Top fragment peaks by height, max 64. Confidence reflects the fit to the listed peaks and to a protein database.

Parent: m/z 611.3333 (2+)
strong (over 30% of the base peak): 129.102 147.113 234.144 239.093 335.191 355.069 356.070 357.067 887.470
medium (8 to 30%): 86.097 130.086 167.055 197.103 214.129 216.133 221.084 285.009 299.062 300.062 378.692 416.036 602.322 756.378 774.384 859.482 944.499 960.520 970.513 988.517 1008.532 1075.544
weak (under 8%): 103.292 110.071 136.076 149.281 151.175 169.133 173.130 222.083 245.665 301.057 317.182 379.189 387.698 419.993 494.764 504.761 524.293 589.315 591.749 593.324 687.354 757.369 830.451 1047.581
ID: GRPVNYSITSK, near certain
PTMs: none | Calculated monoisotopic mass: 1220.6513 Da | Precursor mass error: +0.6 ppm | Share of listed intensity explained: 48% | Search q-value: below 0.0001 | Species: Bacillus atrophaeus | Precursor neutral mass: 1220.652 Da
Assignments:
ion	m/z
y1-18	129.102
y2	234.144
y1	147.113
b8	887.470
y3	335.191
b7	774.384
Imm-L/I	86.097
b2-17	197.103
b2	214.129
b9	988.517
y1-17	130.086
precursor-18(2+)	602.322
y2-18	216.133
b7-18(2+)	378.692
y9	1008.532
b9-18	970.513
a9	960.520
b7-18	756.378
b10	1075.544
Imm-Y	136.076
b7(2+)	387.698
y3-18	317.182
b6	687.354
b9(2+)	494.764
b5	524.293

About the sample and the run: The sample was obtained from Bacillus atrophaeus ATCC 9372. Sample details: strain: ATCC 9372; material: spores; extract: SDS-PAGE single band, trypsin digest. Enzyme: trypsin. Which instrument? Q Exactive HF.